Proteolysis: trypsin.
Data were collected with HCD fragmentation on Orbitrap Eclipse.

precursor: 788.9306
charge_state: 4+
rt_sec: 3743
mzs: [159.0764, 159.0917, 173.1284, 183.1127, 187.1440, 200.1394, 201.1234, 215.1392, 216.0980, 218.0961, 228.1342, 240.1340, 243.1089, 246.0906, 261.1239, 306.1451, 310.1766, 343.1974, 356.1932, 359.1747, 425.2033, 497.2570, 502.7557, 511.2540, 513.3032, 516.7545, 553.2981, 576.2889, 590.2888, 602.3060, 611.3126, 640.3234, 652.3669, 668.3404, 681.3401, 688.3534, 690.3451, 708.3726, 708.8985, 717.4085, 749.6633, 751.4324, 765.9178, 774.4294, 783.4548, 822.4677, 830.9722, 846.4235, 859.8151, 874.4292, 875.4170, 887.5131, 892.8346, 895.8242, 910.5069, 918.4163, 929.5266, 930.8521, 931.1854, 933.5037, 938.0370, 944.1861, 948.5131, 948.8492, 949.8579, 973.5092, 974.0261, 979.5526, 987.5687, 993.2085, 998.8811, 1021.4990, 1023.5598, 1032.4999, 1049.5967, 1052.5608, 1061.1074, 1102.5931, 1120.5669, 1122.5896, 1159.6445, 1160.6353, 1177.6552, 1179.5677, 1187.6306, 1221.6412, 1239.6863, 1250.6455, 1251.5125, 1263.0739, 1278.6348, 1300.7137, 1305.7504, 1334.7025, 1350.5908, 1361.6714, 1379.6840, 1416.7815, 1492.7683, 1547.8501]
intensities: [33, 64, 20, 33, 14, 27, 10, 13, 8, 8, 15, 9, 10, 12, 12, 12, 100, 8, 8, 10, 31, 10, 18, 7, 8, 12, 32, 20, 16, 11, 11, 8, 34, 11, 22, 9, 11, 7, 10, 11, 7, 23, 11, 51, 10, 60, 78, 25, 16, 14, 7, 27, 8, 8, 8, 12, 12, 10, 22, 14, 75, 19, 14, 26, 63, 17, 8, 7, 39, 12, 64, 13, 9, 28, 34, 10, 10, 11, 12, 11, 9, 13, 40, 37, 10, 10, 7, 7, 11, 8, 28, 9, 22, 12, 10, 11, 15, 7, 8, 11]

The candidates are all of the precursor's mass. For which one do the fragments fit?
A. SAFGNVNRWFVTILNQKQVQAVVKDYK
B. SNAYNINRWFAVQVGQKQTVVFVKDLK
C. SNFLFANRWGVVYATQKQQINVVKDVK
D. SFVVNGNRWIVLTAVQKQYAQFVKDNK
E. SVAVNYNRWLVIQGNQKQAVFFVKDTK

Select A (SAFGNVNRWFVTILNQKQVQAVVKDYK). Matches among the b and y ions: 36 for A, 0 for B, 0 for C, 1 for D and 2 for E.

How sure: 0.99
Peak assignments: b2 at 159.0764, imm W at 159.0917, VT-CO internal at 173.1284, VT-H2O internal at 183.1127, TI-CO internal at 187.1440, LN-CO internal at 200.1394, VT internal at 201.1234, TI internal at 215.1392, LN internal at 228.1342, NQ internal at 243.1089, b3 at 306.1451, y2 at 310.1766, VKD internal at 343.1974, LNQ internal at 356.1932, y3 at 425.2033, b9²⁺ at 516.7545, y4 at 553.2981, b10²⁺ at 590.2888, y5 at 652.3669, b12-H2O²⁺ at 681.3401, b12²⁺ at 690.3451, y12-NH3²⁺ at 708.8985, y12²⁺ at 717.4085, y6 at 751.4324, y13-NH3²⁺ at 765.9178, y13²⁺ at 774.4294, y7 at 822.4677, y14²⁺ at 830.9722, b8 at 846.4235, y21³⁺ at 859.8151, y15²⁺ at 887.5131, y22³⁺ at 892.8346, y16-NH3²⁺ at 929.5266, y23³⁺ at 930.8521, y23³⁺ isotope at 931.1854, y8-NH3 at 933.5037, y16²⁺ at 938.0370, b25³⁺ at 948.5131, b25³⁺ isotope at 948.8492, y24³⁺ at 949.8579, y17²⁺ at 987.5687, y25³⁺ at 998.8811, b9 at 1032.4999, y9 at 1049.5967, b18²⁺ at 1052.5608, y18²⁺ at 1061.1074, y10-H2O at 1159.6445, y10-NH3 at 1160.6353, y10 at 1177.6552, b10 at 1179.5677, a11 at 1250.6455, b11 at 1278.6348, b23²⁺ at 1300.7137, y11 at 1305.7504, b12-H2O at 1361.6714, b12 at 1379.6840, y12-NH3 at 1416.7815, b13 at 1492.7683, y13 at 1547.8501